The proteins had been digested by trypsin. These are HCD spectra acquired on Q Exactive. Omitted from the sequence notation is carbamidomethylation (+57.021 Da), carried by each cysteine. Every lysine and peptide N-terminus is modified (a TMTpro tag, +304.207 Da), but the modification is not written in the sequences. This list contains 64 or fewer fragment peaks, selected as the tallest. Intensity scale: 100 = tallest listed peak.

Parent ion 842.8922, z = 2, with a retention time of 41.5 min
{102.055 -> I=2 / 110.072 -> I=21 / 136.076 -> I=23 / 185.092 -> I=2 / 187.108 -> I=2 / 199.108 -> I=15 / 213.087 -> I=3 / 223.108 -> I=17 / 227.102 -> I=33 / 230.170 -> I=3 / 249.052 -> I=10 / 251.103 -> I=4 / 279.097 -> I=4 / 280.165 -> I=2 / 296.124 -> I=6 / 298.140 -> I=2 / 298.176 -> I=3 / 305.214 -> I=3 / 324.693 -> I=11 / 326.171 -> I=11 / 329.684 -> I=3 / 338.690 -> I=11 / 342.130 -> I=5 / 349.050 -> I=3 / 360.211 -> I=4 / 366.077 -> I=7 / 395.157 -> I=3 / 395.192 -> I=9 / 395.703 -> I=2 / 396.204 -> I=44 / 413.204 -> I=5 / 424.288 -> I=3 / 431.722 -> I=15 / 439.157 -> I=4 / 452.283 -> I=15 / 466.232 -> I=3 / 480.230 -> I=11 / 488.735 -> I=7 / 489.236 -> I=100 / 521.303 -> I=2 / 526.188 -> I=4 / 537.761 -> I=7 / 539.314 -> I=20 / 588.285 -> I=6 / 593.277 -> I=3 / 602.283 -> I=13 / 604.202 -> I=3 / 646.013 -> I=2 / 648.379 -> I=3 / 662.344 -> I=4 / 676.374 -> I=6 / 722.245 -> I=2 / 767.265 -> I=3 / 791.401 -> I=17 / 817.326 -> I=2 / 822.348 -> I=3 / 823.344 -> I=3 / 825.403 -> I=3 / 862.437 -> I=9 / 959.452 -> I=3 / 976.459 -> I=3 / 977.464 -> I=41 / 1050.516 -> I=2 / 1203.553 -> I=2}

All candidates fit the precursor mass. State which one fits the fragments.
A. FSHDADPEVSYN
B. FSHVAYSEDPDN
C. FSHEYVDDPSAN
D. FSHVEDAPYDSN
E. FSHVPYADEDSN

Select A (FSHDADPEVSYN). Compare the matched b and y ions: 12 for A, 3 for B, 3 for C, 3 for D and 3 for E.

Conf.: 99%
Assigned peaks: 296.124 [y2]; 823.344 [y7]; 452.283 [b1]; 539.314 [b2]; 676.374 [b3]; 791.401 [b4]; 862.437 [b5]; 977.464 [b6]; 489.236 [b6^2]; 537.761 [b7^2]; 1203.553 [b8]; 602.283 [b8^2]; 279.097 [y2-17]; 521.303 [b2-18]; 959.452 [b6-18]; 480.230 [b6-18^2]; 593.277 [b8-18^2]; 424.288 [a1]; 648.379 [a3]; 185.092 [int. DP-28]; 187.108 [int. VS]; 199.108 [int. PE-28]; 213.087 [int. DP]; 223.108 [int. SY-28]; 227.102 [int. PE]; 251.103 [int. SY]; 326.171 [int. PEV]; 342.130 [int. DPE]; 413.204 [int. PEVS]; 439.157 [int. HDAD]; 102.055 [E immonium]; 110.072 [H immonium]; 136.076 [Y immonium]; 305.214 [whole tag]